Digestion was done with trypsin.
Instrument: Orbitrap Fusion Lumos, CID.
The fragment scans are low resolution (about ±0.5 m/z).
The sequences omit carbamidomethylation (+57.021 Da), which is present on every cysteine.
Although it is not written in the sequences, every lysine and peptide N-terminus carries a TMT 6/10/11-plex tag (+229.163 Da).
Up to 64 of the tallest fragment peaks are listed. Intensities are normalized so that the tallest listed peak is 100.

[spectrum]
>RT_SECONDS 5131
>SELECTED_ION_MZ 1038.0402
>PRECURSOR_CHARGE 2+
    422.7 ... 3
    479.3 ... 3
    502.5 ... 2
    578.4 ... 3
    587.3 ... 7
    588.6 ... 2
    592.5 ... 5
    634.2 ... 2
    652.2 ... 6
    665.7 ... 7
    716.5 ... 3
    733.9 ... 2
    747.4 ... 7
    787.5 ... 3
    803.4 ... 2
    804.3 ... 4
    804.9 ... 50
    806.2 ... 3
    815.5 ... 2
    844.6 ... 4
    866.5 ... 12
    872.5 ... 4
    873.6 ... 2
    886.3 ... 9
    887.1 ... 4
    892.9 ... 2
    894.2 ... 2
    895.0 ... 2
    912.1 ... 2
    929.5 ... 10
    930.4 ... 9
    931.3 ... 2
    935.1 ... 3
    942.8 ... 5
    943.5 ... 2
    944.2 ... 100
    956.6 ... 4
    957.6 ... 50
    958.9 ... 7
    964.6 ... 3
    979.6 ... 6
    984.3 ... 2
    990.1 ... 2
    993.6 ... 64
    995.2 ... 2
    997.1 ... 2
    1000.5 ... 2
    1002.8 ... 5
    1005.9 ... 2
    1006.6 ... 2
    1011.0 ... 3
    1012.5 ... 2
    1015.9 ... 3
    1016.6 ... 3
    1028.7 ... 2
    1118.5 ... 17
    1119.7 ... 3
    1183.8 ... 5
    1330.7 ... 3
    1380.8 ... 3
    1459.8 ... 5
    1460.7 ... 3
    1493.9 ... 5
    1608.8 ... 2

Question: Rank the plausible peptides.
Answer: KEAGIPEFYDYDVA - near certain

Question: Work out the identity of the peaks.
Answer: 587.3 is b1; 716.5 is b2; 787.5 is b3; 804.9 is b10++; 844.6 is b4; 886.3 is b11++; 929.5 is a5; 944.2 is b12++; 957.6 is b5; 993.6 is b13++; 1118.5 is y9; 1119.7 is y9 M+1; 1183.8 is b7; 1330.7 is b8; 1493.9 is b9

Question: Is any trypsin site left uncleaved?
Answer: 1, on the C-terminal side of K1.

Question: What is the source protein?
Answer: Complement factor B (CFB, P00751), residues 565 to 578.

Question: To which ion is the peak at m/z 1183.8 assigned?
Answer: The peak at m/z 1183.8 is the ion b7, which here means the first 7 residues (KEAGIPE), charge 1+.

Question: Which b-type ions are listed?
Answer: b1, b2, b3, b4, b5, b7, b8, b9, b10, b11, b12 and b13.